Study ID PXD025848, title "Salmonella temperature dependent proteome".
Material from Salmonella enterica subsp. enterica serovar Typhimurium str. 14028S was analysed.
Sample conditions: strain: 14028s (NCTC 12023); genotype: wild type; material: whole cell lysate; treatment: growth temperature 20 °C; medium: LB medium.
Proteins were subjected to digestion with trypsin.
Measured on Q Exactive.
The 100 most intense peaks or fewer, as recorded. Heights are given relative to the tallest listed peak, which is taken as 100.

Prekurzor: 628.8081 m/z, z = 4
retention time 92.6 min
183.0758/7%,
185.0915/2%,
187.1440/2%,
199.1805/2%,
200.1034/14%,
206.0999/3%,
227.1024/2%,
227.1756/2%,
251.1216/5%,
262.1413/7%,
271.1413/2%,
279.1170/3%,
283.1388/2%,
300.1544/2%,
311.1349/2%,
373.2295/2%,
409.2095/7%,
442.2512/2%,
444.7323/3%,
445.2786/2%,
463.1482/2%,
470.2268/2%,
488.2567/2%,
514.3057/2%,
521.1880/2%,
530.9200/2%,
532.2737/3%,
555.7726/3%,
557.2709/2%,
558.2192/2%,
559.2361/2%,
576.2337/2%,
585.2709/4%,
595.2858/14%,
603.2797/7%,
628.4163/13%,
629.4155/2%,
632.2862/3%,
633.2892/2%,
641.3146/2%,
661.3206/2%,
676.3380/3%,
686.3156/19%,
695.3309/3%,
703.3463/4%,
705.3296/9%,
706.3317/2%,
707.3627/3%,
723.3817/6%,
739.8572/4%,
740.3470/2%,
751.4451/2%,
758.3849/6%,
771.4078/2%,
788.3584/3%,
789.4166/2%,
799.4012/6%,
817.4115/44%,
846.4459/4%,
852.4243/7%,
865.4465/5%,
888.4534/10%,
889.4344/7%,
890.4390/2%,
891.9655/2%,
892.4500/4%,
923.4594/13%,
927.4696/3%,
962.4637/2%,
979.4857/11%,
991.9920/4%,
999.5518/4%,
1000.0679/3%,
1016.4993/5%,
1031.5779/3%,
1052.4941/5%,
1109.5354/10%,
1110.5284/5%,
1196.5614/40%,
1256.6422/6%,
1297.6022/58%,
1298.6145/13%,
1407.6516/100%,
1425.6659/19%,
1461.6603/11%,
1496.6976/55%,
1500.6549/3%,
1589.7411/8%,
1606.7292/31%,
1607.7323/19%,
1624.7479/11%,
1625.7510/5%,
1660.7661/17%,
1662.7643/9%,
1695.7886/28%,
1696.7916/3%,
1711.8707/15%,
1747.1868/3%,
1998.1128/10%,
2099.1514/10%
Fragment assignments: y2 +DK at 262.14, y3 +F at 409.21, y4 +W at 595.29, y5 +K at 723.38, y6 +E at 852.42, y7 +A at 923.46, y8 +E at 1052.49, y9 +G at 1109.54, y10 +S at 1196.56, y11 +T at 1297.60, y12 +Q at 1425.67, y13 +A at 1496.70, y14 +Q at 1624.75, y15 +A at 1695.79, b3 +KLM at 373.23, b4 +D at 488.26, b5 +D at 603.28, b7 +TI at 817.41, b8 +A at 888.45, b8^2+ at 444.73, b9 +Q at 1016.50, b15 at 1589.74, b16 +A at 1660.77, y12-H2O at 1407.65, y13-H2O^2+ at 739.86, y13-NH3^2+ at 740.35, y14-H2O at 1606.73, b5-H2O at 585.27, b6-H2O at 686.32, b7-H2O at 799.40, a7 at 789.42, int. AQ at 200.10, int. AQA at 271.14, int. MDDT at 463.15, y11 iso1 at 1298.61, y14-H2O iso1 at 1607.73, y14 iso1 at 1625.75, y15 iso1 at 1696.79
Proposed peptide: KLMDDTIAQAQTSGEAEKWFDK 0.99
Modifications: none; Formula: C109H170N28O38S; Share of listed intensity explained: 71%; Bond coverage: 17 of 21; Measured neutral mass: 2511.203 Da; Order taken from the database: K1-M3, T6-I7, D21-K22